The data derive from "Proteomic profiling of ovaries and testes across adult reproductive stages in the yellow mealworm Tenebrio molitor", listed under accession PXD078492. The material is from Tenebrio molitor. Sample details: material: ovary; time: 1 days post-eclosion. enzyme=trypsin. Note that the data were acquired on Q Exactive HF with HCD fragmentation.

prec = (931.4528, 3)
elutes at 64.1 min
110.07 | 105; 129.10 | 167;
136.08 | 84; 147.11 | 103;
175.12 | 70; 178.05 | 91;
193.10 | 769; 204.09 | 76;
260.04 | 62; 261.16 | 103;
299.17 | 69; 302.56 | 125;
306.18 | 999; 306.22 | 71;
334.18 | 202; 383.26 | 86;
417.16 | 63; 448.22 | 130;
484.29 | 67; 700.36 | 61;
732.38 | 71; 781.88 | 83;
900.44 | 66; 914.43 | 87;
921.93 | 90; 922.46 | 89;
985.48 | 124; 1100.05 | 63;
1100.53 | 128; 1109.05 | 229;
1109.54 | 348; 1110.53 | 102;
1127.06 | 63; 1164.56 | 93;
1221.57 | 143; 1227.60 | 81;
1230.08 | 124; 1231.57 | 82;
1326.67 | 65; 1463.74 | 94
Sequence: [+57.0215]-YINQPSYYKDHVEISHNYHLSK, probability 0.35
Neutral mass: 2791.337 Da
Fragment assignments:
147.11 → y1
484.29 → y4
985.48 → y8
1227.60 → y10
1326.67 → y11
1463.74 → y12
732.38 → y12++
1109.05 → y18++
1230.08 → y20++
334.18 → b2
448.22 → b3
129.10 → y1-H2O
1100.05 → y18-H2O++
1100.53 → y18-NH3++
1164.56 → y19-NH3++
1221.57 → y20-NH3++
193.10 → a1
306.18 → a2
110.07 → immonium H
136.08 → immonium Y
1109.54 → y18++ 13C